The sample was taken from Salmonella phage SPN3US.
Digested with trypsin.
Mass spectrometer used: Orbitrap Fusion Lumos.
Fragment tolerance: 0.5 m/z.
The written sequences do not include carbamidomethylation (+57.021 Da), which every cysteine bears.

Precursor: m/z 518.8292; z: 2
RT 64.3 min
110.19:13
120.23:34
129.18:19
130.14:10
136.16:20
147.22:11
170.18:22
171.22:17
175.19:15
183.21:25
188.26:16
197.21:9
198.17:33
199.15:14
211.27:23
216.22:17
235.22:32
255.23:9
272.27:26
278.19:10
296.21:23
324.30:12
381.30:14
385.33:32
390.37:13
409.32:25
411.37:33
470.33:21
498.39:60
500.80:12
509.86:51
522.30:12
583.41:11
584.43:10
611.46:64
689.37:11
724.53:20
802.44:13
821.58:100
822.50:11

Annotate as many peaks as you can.
ion	m/z
y1 +R	175.19
y2 +P	272.27
y3 +I	385.33
y4 +L	498.39
y5 +L	611.46
y6 +L	724.53
y7 +P	821.58
y7++	411.37
b2 +QS	216.22
y2-NH3	255.23
b2-H2O	198.17
b3-NH3	296.21
b4-NH3	409.32
b5-NH3	522.30
a2	188.26
parent-H2O++	509.86
y7 isotope	822.50

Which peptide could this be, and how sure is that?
{"QSPLLLIPR": "very strong, 99%"}

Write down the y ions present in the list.
y1, y2, y3, y4, y5, y6 and y7.

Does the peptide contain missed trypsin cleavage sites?
Missed sites: 0.